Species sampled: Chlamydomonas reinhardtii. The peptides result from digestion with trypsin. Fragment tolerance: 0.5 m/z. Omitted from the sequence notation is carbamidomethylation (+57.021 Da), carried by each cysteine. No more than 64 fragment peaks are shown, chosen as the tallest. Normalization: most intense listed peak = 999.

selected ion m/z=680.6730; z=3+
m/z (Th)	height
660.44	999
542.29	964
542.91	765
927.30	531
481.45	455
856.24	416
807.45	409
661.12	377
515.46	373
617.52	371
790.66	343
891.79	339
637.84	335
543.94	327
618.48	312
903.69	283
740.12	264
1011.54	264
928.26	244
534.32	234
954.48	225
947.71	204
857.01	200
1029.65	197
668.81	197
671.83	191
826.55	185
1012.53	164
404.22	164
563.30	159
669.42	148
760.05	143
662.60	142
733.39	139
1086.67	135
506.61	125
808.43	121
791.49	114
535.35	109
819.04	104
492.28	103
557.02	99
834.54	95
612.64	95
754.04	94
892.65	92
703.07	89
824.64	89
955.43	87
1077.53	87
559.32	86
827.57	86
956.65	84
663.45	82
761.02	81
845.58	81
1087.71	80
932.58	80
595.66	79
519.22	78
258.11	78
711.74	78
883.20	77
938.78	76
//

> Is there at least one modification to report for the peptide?
No, none to report.

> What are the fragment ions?
y4+ (519.22) | y7+ (845.58) | y8+ (932.58) | y9+ (1029.65) | y9++ (515.46) | y10+ (1086.67) | y11++ (617.52) | y17+++ (637.84) | b7+ (807.45) | b8+ (954.48) | b9+ (1011.54) | b13++ (711.74) | b15++ (819.04) | b16++ (883.20) | b17++ (947.71) | b5-H2O+ (559.32) | b13-H2O++ (703.07) | b17-H2O++ (938.78) | b7++ or y3+ (404.22) | b9++ or y9-H2O++ (506.61) | b7+ isotope (808.43) | b8+ isotope (955.43) | b9+ isotope (1012.53) | y10+ isotope (1087.71)

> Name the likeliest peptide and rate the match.
ERYAGTEFGPSNLVDKEK 99%

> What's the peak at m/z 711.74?
The identity of the m/z 711.74 peak is b13++: the first 13 residues (ERYAGTEFGPSNL), charge 2+.

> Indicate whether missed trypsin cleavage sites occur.
Number missed: 2, directly after R2 and K16.